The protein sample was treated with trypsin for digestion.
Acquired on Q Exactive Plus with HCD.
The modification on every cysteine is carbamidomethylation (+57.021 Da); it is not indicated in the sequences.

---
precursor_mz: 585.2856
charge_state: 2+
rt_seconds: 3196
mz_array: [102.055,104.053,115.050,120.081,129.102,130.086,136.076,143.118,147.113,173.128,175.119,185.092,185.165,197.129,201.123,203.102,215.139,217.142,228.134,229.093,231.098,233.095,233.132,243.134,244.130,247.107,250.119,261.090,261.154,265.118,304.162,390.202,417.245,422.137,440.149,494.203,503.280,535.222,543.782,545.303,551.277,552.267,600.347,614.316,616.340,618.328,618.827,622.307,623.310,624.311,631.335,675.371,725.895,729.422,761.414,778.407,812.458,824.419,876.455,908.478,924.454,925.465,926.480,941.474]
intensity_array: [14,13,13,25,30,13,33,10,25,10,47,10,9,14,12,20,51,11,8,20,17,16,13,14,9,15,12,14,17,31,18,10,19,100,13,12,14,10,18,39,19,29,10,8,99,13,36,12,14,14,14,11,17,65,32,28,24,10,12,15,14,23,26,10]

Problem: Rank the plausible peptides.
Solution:
1. GGNYFQLENK (99%)

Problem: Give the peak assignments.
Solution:
102.055  imm. E
115.050  b2+
120.081  imm. F
129.102  y1-H2O+
130.086  y1-NH3+
136.076  imm. Y
147.113  y1+
229.093  b3+
244.130  y2-NH3+
261.154  y2+
390.202  y3+
503.280  y4+
614.316  y5-NH3+
631.335  y5+
778.407  y6+
924.454  y7-NH3+
941.474  y7+

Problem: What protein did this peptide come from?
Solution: Pectin O-acetyltransferase 3 (POAT3, A0A2R6XCD3), residues 575 to 584.

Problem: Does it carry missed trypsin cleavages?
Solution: Zero missed sites.

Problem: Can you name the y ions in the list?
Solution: y1, y2, y3, y4, y5, y6 and y7.